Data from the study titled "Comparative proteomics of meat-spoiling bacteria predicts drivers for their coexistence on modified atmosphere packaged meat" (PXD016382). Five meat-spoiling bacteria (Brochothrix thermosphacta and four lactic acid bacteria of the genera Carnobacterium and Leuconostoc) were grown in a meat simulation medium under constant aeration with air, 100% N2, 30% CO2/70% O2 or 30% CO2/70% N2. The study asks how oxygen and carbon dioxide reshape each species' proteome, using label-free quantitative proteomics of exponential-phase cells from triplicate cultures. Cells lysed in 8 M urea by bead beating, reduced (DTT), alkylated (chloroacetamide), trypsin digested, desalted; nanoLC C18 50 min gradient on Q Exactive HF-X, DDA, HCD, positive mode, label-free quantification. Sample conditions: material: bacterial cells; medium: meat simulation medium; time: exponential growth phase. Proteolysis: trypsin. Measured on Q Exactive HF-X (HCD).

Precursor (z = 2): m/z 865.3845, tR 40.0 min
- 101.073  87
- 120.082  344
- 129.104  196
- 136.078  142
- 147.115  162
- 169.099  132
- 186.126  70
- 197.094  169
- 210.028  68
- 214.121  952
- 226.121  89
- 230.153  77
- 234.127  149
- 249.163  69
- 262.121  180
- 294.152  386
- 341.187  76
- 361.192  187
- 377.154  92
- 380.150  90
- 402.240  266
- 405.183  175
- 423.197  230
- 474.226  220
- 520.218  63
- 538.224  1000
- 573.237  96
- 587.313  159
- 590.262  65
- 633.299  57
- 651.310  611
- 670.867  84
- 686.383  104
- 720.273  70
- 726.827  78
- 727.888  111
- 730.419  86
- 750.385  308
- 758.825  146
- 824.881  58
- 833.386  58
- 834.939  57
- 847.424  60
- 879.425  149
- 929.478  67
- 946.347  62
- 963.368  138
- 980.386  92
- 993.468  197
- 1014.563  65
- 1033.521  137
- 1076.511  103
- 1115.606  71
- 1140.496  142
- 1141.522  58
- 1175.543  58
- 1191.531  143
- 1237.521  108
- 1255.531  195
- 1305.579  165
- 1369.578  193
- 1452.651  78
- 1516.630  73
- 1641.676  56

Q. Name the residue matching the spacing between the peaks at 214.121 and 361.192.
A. A difference of 147.071 is observed; it matches phenylalanine (F), residue mass 147.068.

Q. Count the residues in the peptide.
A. Length: 14 residues.

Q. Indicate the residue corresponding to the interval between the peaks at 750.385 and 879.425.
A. Peak-to-peak difference 129.040; matches glutamate (E), residue mass 129.043.

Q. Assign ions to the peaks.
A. 147.115: y1 +K, 294.152: y2 +M[Oxidation], 423.197: y3 +E, 538.224: y4 +D, 651.310: y5 +I, 750.385: y6 +V, 879.425: y7 +E, 993.468: y8 +N, 1140.496: y9 +M[Oxidation], 1255.531: y10 +D, 1369.578: y11 +N, 1516.630: y12 +F, 758.825: y12^2, 214.121: b2 +VN, 361.192: b3 +F, 590.262: b5 +ND, 980.386: b8 +M[Oxidation]NE, 129.104: y1-H2O, 230.153: y2-CH4SO, 405.183: y3-H2O, 474.226: y4-CH4SO, 520.218: y4-H2O, 587.313: y5-CH4SO, 633.299: y5-H2O, 686.383: y6-CH4SO, 1076.511: y9-CH4SO, 1191.531: y10-CH4SO, 1237.521: y10-H2O, 1305.579: y11-CH4SO, 1452.651: y12-CH4SO, 726.827: y12-CH4SO^2, 197.094: b2-NH3, 573.237: b5-NH3, 720.273: b6-NH3, 963.368: b8-NH3, 186.126: a2, 833.386: precursor-CH4SO^2, 234.127: int. NF-CO, 262.121: int. NF, 120.082: imm. F

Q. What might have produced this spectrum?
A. VNFNDM[Oxidation]NEVIDEM[Oxidation]K
Chance of being right: 99%
Other contenders: none in contention

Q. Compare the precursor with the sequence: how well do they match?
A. The expected m/z is 865.3740, making the error +12.1 ppm.

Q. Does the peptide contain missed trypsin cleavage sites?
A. None.

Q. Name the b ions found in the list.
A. b2, b3, b5 and b8.

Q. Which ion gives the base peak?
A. Identity of m/z 538.224: y4 - the last 4 residues (DEMK), charge 1+.